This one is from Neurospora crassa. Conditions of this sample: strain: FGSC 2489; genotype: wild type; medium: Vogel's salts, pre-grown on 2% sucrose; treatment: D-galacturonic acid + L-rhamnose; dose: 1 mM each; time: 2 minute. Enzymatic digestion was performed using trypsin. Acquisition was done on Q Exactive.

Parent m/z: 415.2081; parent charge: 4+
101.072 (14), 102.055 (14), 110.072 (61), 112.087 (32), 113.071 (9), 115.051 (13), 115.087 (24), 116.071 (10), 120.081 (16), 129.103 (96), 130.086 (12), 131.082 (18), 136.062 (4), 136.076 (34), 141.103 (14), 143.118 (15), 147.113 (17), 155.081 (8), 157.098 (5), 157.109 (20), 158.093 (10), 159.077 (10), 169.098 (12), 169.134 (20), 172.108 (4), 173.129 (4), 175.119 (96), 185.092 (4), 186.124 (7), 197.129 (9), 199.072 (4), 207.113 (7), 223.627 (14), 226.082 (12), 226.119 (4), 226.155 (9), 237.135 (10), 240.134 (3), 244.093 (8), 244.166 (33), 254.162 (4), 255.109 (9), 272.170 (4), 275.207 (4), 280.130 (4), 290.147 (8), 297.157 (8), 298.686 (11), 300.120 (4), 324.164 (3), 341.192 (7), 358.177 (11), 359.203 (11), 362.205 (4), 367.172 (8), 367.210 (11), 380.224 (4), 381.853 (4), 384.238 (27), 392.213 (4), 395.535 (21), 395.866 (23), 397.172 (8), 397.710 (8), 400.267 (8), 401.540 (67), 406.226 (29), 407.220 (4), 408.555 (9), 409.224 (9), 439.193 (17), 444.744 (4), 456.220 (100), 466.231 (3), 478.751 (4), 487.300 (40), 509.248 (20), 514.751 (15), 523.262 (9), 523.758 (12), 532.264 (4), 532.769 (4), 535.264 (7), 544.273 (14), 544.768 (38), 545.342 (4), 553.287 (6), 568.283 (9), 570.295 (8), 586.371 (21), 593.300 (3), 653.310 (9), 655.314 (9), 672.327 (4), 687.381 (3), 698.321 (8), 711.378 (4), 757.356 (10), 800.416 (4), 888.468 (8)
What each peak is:
mz,ion
175.12,y(1) +R
290.15,y(2) +D
223.63,y(3)²⁺ +R
358.18,y(6)²⁺ +PGD
553.29,y(9)²⁺ +AYR
401.54,y(10)³⁺ +P
254.16,b(2) +RP
341.19,b(3) +S
456.22,b(4) +D
157.11,y(1)-H2O
158.09,y(1)-NH3
698.32,y(6)-NH3
509.25,y(8)-NH3²⁺
544.27,y(9)-H2O²⁺
544.77,y(9)-NH3²⁺
593.30,y(10)-NH3²⁺
237.14,b(2)-NH3
324.16,b(3)-NH3
439.19,b(4)-NH3
535.26,b(5)-H2O
300.12,internal PSD
397.17,internal PSDP
112.09,imm. R-NH3
136.08,imm. Y
Best hit: RPSDPAYRPGDRDR, probability 99%
Modified residues: none
Formula: C68H108N26O23
Monoisotopic mass: 1656.8081 Da
Mass error: -2.9 ppm
Matched intensity: 37%
Bonds covered: 8 of 13
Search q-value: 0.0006
Protein: Uncharacterized protein (NCU06515, Q7S878)
Protein positions: 81-94
Taxon: Neurospora crassa
Order not fixed by the main ion series: R1-P2, A6-R8, P9-D11